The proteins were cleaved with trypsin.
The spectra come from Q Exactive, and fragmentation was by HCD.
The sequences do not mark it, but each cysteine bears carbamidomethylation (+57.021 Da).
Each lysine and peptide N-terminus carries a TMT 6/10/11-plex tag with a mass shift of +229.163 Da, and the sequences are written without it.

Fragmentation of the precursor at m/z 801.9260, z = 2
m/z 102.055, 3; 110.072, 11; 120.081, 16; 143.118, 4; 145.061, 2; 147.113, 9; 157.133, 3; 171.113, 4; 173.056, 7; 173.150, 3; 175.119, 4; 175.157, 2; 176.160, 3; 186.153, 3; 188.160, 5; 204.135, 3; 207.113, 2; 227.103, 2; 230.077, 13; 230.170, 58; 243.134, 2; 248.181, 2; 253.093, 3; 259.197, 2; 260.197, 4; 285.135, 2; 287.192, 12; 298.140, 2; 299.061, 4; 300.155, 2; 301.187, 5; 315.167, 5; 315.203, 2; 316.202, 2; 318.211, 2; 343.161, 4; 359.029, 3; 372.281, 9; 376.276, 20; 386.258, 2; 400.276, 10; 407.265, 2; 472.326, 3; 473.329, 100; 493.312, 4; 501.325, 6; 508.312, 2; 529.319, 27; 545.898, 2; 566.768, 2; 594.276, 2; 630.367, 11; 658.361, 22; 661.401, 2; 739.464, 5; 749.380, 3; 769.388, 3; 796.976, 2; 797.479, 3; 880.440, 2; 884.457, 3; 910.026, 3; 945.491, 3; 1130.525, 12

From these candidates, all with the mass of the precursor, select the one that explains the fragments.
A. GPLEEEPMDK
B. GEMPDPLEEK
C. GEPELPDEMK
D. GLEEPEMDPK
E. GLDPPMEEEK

D
b and y ion matches: 3 for A, 2 for B, 2 for C, 9 for D and 3 for E.

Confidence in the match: confident, 99%
Ion assignments: 102.06 [Imm-E]; 227.10 [internal EP]; 230.17 [whole tag]; 243.13 [internal LE]; 259.20 [a1]; 287.19 [b1]; 372.28 [a2]; 376.28 [y1]; 400.28 [b2]; 473.33 [y2]; 501.33 [a3]; 529.32 [b3]; 630.37 [a4]; 658.36 [b4]; 884.46 [b6]; 945.49 [y6]; 1130.53 [b8]